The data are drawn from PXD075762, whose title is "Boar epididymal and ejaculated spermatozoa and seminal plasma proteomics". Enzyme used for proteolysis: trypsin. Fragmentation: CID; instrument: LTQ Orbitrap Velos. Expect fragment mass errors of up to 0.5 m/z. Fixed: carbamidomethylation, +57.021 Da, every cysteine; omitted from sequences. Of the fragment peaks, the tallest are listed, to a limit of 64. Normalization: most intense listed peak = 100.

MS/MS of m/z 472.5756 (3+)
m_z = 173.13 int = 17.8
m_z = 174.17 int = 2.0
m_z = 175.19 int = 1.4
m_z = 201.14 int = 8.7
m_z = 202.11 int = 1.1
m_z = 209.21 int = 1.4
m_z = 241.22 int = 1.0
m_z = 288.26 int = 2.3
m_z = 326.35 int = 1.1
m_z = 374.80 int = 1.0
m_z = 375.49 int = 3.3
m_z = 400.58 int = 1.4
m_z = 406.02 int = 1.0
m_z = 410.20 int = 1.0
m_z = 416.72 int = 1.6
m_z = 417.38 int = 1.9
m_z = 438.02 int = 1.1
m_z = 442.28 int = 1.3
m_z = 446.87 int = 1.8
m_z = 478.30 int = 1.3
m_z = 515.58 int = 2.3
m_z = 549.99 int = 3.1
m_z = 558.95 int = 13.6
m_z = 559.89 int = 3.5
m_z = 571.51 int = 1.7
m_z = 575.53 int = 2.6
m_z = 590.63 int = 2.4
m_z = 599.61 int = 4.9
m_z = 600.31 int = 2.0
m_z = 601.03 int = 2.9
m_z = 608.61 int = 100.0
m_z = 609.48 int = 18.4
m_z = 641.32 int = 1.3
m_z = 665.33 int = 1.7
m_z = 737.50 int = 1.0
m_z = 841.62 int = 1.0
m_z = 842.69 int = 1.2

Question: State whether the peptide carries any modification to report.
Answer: Negative.

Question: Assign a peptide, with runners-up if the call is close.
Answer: SLQLAAAADPSESR (prob. 99%)

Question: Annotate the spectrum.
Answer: 173.13 is a(2), 201.14 is b(2), 288.26 is y(5)^2+, 575.53 is y(5), 608.61 is y(12)^2+

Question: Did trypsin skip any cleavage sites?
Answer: None present.